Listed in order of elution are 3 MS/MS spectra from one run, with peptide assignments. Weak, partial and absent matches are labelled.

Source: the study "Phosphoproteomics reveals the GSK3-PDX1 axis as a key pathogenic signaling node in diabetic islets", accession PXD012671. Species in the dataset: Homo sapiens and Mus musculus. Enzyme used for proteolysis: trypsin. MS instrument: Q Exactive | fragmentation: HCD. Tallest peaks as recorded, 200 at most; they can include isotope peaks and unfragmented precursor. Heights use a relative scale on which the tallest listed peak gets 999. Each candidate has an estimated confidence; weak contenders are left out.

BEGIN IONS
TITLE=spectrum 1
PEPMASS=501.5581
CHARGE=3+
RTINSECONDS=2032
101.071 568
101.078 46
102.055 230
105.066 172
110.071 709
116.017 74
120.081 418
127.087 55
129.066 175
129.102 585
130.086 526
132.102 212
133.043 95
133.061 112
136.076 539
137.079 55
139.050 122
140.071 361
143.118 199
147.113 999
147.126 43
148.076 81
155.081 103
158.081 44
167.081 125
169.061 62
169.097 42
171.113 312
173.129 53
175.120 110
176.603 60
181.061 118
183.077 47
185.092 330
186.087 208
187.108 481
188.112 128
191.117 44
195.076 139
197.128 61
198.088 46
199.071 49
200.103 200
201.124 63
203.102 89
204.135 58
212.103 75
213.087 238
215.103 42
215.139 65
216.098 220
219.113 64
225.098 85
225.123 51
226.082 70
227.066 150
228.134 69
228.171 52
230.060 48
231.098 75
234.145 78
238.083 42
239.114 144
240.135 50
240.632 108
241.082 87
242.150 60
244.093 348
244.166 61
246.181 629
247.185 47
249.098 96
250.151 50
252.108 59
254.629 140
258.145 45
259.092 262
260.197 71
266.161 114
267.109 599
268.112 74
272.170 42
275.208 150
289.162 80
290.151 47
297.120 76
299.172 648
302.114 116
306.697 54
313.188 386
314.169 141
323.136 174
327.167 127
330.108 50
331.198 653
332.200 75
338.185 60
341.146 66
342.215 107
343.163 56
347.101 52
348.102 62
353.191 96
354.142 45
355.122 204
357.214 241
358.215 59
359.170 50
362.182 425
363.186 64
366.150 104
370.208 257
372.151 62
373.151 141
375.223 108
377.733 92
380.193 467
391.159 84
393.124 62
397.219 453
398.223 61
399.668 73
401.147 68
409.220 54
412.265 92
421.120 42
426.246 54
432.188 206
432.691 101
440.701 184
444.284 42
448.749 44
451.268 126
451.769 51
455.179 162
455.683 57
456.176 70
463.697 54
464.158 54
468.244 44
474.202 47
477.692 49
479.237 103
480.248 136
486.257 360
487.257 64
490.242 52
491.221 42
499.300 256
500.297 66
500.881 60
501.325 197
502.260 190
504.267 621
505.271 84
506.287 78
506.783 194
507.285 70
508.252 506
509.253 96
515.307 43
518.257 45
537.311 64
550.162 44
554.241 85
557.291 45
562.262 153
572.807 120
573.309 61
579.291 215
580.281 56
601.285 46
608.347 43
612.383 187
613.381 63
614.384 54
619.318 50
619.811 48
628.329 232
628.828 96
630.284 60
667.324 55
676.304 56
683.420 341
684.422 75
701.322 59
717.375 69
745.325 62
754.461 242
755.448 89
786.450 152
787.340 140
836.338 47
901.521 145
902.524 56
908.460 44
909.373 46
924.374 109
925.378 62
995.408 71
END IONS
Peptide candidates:
- HELQAN[-17.0265]C[+57.0215]YEEVK, probability 70%
- anything else, probability 30%
Neutral mass: 1501.652 Da
Assignments: 101.071 is immonium Q; 102.055 is immonium E; 110.071 is immonium H; 129.102 is y1-H2O; 130.086 is y1-NH3; 133.043 is immonium C(cam); 136.076 is immonium Y; 137.079 is immonium Y M+1; 147.113 is y1; 228.171 is y2-H2O; 239.114 is a2; 246.181 is y2; 247.185 is y2 M+1; 249.098 is b2-H2O; 254.629 is b4^2; 267.109 is b2; 268.112 is b2 M+1; 290.151 is b5^2; 297.120 is int QAN[-17.0265]; 313.188 is int LQA; 357.214 is y3-H2O; 358.215 is y3-H2O M+1; 362.182 is b3-H2O; 363.186 is b3-H2O M+1; 375.223 is y3; 380.193 is b3; 421.120 is int N[-17.0265]C[+57.0215]Y; 486.257 is y4-H2O; 487.257 is y4-H2O M+1; 490.242 is b4-H2O; 491.221 is b4-NH3; 504.267 is y4; 505.271 is y4 M+1; 508.252 is b4; 509.253 is b4 M+1; 550.162 is int N[-17.0265]C[+57.0215]YE; 562.262 is b5-NH3; 579.291 is b5; 667.324 is y5; 676.304 is b6; 836.338 is b7; 924.374 is y7; 925.378 is y7 M+1; 995.408 is y8

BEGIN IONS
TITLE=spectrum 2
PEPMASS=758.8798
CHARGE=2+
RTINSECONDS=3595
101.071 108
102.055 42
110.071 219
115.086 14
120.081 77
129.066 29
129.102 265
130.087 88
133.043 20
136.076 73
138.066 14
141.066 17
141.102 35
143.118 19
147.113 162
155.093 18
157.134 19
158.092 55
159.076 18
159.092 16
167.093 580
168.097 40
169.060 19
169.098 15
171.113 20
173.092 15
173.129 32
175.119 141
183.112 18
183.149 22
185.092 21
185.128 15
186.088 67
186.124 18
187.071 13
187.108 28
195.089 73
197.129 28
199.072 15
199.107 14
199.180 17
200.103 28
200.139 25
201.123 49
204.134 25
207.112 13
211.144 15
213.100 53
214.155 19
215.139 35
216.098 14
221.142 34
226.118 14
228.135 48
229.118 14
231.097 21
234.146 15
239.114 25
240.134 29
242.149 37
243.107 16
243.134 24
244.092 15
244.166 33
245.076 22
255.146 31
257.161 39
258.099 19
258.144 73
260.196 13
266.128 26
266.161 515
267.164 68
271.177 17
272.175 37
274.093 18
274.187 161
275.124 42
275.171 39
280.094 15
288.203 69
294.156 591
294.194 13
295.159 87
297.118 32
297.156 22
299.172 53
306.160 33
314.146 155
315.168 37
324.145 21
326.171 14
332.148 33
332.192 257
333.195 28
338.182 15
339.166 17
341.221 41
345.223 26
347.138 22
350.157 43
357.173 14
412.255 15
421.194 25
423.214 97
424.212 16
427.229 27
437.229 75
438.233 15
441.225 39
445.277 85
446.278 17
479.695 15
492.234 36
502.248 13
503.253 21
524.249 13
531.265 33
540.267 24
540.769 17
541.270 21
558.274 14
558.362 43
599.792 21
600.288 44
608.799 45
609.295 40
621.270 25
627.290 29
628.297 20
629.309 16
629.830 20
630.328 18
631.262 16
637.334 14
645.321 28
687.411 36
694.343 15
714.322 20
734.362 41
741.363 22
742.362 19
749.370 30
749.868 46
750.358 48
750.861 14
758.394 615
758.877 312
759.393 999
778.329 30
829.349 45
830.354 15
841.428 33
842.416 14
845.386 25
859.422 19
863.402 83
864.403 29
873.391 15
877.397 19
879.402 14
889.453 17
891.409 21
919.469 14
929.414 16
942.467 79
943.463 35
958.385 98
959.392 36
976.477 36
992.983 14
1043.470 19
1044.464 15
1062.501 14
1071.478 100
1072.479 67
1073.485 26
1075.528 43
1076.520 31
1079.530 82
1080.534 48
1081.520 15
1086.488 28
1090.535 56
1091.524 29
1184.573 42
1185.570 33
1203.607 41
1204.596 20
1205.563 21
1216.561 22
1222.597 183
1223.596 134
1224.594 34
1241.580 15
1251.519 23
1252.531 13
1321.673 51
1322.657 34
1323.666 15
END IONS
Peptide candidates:
- NAQLNIELEAAHH[+57.0215], probability 70%
- anything else, probability 30%
Neutral mass: 1515.745 Da
Assignments: 101.071 is immonium Q; 102.055 is immonium E; 110.071 is immonium H; 158.092 is a2; 169.060 is b2-NH3; 186.088 is b2; 195.089 is y1-H2O; 213.100 is y1; 297.118 is b3-NH3; 314.146 is b3; 332.148 is y2-H2O; 350.157 is y2; 421.194 is y3; 427.229 is b4; 492.234 is y4; 524.249 is b5-NH3; 621.270 is y5; 637.334 is b6-NH3; 734.362 is y6; 749.868 is p-H2O^2; 750.358 is p-NH3^2; 750.861 is p-NH3^2 M+1; 758.877 is p^2; 845.386 is y7-H2O; 863.402 is y7; 864.403 is y7 M+1; 976.477 is y8; 1079.530 is b10-NH3; 1080.534 is b10-NH3 M+1; 1090.535 is y9; 1203.607 is y10

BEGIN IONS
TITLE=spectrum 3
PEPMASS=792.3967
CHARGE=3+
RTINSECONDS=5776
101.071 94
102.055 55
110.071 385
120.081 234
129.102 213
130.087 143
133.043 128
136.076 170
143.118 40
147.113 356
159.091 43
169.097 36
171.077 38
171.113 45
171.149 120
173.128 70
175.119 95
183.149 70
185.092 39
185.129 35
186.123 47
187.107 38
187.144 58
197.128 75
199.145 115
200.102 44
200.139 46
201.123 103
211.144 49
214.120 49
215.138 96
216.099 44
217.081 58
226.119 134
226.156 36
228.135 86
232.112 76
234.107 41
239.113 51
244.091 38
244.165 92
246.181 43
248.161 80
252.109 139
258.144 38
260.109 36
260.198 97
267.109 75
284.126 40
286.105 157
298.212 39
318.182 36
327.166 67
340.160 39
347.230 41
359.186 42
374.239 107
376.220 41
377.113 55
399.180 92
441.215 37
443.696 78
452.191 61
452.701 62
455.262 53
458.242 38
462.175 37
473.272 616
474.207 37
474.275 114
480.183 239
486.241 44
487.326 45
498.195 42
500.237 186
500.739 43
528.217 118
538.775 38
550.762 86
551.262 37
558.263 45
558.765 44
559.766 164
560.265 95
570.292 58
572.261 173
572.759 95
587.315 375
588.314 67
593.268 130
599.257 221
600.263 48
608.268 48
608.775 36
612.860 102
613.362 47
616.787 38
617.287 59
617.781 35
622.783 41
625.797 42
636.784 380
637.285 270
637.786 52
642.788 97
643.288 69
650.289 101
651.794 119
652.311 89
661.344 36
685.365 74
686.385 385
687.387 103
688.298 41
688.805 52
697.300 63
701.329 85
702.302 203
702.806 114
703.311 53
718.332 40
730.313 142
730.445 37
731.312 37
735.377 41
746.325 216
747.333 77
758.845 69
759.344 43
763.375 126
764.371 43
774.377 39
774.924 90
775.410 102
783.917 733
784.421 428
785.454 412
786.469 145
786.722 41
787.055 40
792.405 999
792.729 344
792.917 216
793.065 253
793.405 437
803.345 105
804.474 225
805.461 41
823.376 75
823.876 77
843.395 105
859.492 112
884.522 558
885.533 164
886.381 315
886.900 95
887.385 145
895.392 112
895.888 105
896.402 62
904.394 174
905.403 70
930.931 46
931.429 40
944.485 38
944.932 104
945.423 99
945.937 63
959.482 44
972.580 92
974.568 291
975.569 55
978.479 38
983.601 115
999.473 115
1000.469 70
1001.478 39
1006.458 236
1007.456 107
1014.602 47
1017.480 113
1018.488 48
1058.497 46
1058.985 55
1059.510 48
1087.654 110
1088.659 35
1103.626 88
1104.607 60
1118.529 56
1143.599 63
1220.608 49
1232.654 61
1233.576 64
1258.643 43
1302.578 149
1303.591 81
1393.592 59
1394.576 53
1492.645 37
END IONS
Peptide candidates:
- [+57.0215]-TREGNDLYHEMIESGVINLK, probability 40%
- TRE[+57.0215]GNDLYHEMIESGVINLK, probability 15%
- TREGND[+57.0215]LYHEMIESGVINLK, probability 15%
- anything else, probability 30%
Neutral mass: 2374.168 Da
Assignments under the best match: 102.055 is immonium E; 110.071 is immonium H; 129.102 is y1-H2O; 130.087 is y1-NH3; 136.076 is immonium Y; 147.113 is y1; 244.165 is y4^2; 260.198 is y2; 374.239 is y3; 487.326 is y4; 572.261 is b9^2; 572.759 is b9^2 M+1; 636.784 is b10^2; 637.285 is b10^2 M+1; 637.786 is b10^2 M+2; 685.365 is y12^2; 702.302 is b11^2; 702.806 is b11^2 M+1; 703.311 is b11^2 M+2; 730.313 is b6; 730.445 is y7; 731.312 is b6 M+1; 758.845 is b12^2; 759.344 is b12^2 M+1; 786.722 is p-NH3^3; 787.055 is p-NH3^3 M+1; 823.376 is b13^2; 823.876 is b13^2 M+1; 843.395 is b7; 859.492 is y8; 886.381 is b15-H2O^2; 895.392 is b15^2; 895.888 is b15^2 M+1; 944.932 is b16^2; 972.580 is y9; 1006.458 is b8; 1007.456 is b8 M+1; 1058.497 is b18^2; 1103.626 is y10; 1232.654 is y11